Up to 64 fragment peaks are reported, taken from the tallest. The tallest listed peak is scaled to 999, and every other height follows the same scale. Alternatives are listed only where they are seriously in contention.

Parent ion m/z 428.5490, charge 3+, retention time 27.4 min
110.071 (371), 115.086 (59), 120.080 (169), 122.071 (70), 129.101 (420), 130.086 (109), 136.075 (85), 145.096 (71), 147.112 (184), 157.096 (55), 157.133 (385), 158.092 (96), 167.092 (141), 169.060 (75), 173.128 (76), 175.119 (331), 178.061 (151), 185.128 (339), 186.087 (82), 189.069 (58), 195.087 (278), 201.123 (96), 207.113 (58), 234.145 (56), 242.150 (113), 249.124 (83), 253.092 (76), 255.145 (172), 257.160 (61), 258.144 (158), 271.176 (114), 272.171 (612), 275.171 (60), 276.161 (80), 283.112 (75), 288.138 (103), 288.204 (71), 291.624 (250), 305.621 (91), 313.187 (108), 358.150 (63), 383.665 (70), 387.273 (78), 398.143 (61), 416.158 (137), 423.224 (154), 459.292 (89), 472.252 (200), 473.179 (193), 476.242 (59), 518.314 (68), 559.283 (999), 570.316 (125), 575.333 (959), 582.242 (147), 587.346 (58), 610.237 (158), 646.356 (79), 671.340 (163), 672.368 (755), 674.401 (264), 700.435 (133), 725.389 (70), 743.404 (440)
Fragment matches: imm. H 110.071 | imm. Y 136.075 | y1-NH3 158.092 | a2 167.092 | y1 175.119 | b2 195.087 | y2-NH3 271.176 | int VGM 288.138 | y2 288.204 | b5(2+) 305.621 | b3 358.150 | b7(2+) 383.665 | y3 387.273 | int HYD 416.158 | b4 473.179 | y4 518.314 | y5 575.333 | a5 582.242 | b5 610.237 | y6 674.401
Best candidate: GHYDHVGMVLR
Assignment confidence: secure, 99%
Calculated monoisotopic mass: 1282.6241 Da | Precursor mass error: +0.9 ppm | Share of listed intensity explained: 33% | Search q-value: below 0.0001 | Neutral mass: 1282.625 Da | Order not fixed by the main ion series: G1-H2
Probably mixed in: LAISAEPR, charge 2, m/z 428.75; its peaks: b2 185.128 | y2 272.171 | y4 472.252 | y5 559.283 | y6 672.368 | y7 743.404

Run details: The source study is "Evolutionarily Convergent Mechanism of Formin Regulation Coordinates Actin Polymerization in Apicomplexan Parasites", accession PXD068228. Source species: Toxoplasma gondii ME49. Experimental condition: strain: ME49; extract: in-gel tryptic digest. Proteolysis was carried out with trypsin. Data acquired on Orbitrap Eclipse.